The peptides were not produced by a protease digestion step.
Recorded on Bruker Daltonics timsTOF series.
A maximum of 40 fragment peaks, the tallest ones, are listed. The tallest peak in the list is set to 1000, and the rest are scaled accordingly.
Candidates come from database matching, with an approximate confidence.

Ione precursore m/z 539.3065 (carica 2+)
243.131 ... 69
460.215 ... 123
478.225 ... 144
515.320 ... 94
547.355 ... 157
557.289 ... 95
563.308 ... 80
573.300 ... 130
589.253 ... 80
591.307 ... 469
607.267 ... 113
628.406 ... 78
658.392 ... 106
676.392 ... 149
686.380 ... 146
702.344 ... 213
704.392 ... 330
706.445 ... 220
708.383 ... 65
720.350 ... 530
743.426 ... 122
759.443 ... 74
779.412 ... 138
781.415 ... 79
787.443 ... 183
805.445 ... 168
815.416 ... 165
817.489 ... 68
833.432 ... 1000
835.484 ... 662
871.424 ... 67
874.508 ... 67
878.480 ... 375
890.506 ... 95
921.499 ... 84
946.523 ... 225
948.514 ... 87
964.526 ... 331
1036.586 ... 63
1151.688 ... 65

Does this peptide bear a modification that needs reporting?
No modifications to list.

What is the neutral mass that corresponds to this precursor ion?
It comes to 1076.598 Da, via (m/z − 1.00728) × 2.

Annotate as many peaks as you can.
  706.45 y6
  835.48 y7 +E
  964.53 y8 +E
  243.13 b2 +LE
  557.29 b5 +EGK
  720.35 b6 +Y
  833.43 b7 +L
  946.52 b8 +I
  702.34 b6-H2O
  815.42 b7-H2O
  805.45 a7
  478.23 internal EGKY

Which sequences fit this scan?
LEEGKYLIL (prob. 99%)

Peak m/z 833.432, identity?
The peak at m/z 833.432 belongs to b7, i.e. the first 7 residues (LEEGKYL), charge 1+.

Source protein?
Eukaryotic translation initiation factor 3 subunit D (EIF3D, O15371), residues 501 to 509.

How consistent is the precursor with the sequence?
Calculation gives m/z 539.3132, hence an error of -12.3 ppm.

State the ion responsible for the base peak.
The ion at m/z 833.432 is b7, corresponding to the first 7 residues (LEEGKYL), charge 1+.